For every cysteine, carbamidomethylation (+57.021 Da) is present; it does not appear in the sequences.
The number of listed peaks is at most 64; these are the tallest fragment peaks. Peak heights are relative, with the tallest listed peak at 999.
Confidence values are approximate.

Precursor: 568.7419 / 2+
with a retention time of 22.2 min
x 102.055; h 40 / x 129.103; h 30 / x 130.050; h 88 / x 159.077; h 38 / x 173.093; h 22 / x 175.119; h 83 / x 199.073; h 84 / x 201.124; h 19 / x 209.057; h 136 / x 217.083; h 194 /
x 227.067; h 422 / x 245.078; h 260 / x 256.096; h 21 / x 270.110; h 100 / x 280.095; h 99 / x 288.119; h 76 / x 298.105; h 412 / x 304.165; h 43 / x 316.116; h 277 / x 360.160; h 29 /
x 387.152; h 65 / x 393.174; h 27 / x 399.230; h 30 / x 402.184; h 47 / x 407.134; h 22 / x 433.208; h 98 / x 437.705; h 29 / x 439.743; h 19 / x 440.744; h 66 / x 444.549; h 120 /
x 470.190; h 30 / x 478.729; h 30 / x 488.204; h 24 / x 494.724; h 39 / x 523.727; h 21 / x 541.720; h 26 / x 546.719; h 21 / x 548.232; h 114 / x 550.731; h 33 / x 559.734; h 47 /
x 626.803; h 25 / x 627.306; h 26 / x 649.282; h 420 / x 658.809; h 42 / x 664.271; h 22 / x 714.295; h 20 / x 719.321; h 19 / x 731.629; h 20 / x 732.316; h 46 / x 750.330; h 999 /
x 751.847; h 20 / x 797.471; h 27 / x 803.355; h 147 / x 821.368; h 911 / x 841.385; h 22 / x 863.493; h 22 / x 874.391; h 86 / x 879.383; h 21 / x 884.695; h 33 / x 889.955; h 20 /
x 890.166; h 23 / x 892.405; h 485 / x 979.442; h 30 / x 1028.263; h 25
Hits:
1) (ac)-DSAATTDEER (prob. 99%)
PTMs: acetylation on the N-terminus; Elemental formula: C43H69N13O23; Calculated mass: 1135.4629 Da; Precursor mass error: +5.6 ppm; Share of listed intensity explained: 80%; Neutral mass: 1135.469 Da; Order not fixed by the main ion series: none
Assignments:
175.119: y1
304.165: y2
433.208: y3
548.232: y4
649.282: y5
750.330: y6
821.368: y7
892.405: y8
979.442: y9
245.078: b2
316.116: b3
387.152: b4
488.204: b5
732.316: y6-H2O
803.355: y7-H2O
402.184: y7-H2O++
874.391: y8-H2O
437.705: y8-H2O++
227.067: b2-H2O
298.105: b3-H2O
470.190: b5-H2O
130.050: a1
217.083: a2
288.119: a3
559.734: p-H2O++
159.077: internal-SA
173.093: internal-AT
102.055: immonium E

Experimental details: Sampled organism(s): Homo sapiens. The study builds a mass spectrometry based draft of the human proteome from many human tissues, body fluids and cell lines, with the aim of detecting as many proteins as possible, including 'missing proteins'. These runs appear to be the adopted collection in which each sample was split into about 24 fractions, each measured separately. The proteins were cleaved with trypsin. Peptides were fragmented with HCD.